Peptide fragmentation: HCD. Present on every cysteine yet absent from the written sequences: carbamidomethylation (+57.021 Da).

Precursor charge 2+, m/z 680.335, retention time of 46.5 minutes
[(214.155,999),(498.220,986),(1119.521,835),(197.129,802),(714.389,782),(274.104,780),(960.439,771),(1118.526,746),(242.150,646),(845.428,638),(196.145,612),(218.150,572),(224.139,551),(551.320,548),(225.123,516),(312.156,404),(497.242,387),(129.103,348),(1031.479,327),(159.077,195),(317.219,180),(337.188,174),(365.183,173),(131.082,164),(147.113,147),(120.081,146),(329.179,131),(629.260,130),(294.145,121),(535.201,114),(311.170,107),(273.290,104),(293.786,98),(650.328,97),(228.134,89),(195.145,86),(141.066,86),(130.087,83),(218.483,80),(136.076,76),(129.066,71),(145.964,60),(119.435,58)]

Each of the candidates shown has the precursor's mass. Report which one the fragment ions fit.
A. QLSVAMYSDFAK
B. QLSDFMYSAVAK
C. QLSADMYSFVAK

The answer is QLSADMYSFVAK, option C.

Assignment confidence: 99%
Peak identities:
- Imm-F, 120.081
- y1-H2O, 129.103
- y1-NH3, 130.087
- int(SA-CO), 131.082
- Imm-Y, 136.076
- int(SA-H2O), 141.066
- y1, 147.113
- int(SA), 159.077
- a2, 214.155
- y2, 218.150
- b2-H2O, 224.139
- b2-NH3, 225.123
- b2, 242.150
- int(SAD), 274.104
- b3-H2O, 311.170
- b3-NH3, 312.156
- y3, 317.219
- b3, 329.179
- b5-H2O, 497.242
- b5-NH3, 498.220
- y5, 551.320
- b6-NH3, 629.260
- y6, 714.389
- y7, 845.428
- y8, 960.439
- y9, 1031.479
- y10, 1118.526
- y10 iso1, 1119.521